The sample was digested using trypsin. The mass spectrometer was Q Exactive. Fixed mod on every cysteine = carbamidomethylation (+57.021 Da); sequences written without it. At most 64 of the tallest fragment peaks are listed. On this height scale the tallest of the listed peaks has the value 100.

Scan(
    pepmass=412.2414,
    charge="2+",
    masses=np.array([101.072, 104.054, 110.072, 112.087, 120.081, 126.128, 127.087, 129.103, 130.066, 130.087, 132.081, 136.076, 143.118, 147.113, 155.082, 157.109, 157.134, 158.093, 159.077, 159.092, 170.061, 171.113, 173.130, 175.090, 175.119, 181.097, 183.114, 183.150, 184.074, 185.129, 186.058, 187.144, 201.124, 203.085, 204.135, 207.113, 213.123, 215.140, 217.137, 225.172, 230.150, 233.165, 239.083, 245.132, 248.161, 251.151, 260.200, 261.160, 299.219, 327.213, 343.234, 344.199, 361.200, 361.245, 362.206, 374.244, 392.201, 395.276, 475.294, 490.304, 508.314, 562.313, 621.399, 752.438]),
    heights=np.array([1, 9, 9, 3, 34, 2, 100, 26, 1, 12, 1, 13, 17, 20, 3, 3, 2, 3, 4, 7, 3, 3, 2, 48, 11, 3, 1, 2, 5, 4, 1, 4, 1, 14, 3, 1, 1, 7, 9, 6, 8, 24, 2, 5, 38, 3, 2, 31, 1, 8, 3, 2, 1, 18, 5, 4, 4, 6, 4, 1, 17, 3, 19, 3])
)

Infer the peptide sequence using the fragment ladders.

The precursor has m/z 412.2414 and charge 2+, which gives a neutral mass of 822.468 Da.

y ions read from the C-terminal end; the starting point is water plus a proton (19.018):
y1 147.113: +128.095 = K
y2 248.161: +101.048 = T
y3 361.245: +113.084 = L/I
y4 508.314: +147.069 = F
y5 621.399: +113.085 = L/I
y6 752.438: +131.039 = M
Going from the last y ion to the whole peptide (MH+): 71.04 = A

So the match is AMLFLTK, and its mass works out to 822.467 Da. The steps do not tell L from I, so the letters chosen there are not shown by the ladders.

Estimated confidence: high, 99%
Explained peaks:
* 104.05 = immonium M
* 120.08 = immonium F
* 129.10 = y1-H2O
* 130.09 = y1-NH3
* 147.11 = y1
* 175.09 = a2
* 203.09 = b2
* 230.15 = y2-H2O
* 248.16 = y2
* 343.23 = y3-H2O
* 344.20 = int FLT-H2O
* 361.25 = y3
* 362.21 = int FLT
* 374.24 = int LFL
* 392.20 = int MLF
* 475.29 = int LFLT
* 490.30 = y4-H2O
* 508.31 = y4
* 621.40 = y5
* 752.44 = y6